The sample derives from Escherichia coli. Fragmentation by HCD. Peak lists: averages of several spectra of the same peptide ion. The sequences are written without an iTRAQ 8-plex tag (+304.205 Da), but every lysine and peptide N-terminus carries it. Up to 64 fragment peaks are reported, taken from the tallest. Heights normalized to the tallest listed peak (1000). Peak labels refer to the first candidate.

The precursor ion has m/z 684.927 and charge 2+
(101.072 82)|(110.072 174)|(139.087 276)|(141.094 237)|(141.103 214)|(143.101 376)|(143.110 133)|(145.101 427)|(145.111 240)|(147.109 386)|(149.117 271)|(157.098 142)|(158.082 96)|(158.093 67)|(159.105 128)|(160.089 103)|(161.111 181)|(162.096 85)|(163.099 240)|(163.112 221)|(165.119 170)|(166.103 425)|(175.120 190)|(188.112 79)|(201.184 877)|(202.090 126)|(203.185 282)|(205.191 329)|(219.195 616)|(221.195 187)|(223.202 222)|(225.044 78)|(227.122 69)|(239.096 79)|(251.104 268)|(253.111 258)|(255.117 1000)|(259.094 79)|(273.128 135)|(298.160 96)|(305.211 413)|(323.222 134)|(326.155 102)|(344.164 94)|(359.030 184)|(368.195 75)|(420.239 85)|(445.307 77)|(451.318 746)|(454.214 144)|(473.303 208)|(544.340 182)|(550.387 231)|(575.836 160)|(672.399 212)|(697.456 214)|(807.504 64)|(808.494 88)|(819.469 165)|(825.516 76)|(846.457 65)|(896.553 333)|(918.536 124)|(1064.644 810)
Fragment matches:
451.318	y1+ +K
550.387	y2+ +V
697.456	y3+ +F
825.516	y4+ +Q
896.553	y5+ +A
473.303	b2+ +PA
544.340	b3+ +A
672.399	b4+ +Q
819.469	b5+ +F
918.536	b6+ +V
807.504	y4-H2O+
808.494	y4-NH3+
445.307	a2+
101.072	imm Q
305.211	intact tag
Sequence: PAAQFVK (confidence 0.99)
Theoretical neutral mass: 1367.8386 Da
Share of listed intensity explained: 22%
Protein match: Phosphocarrier protein HPr (ptsH, P0AA04)
Order taken from the database: P1-A2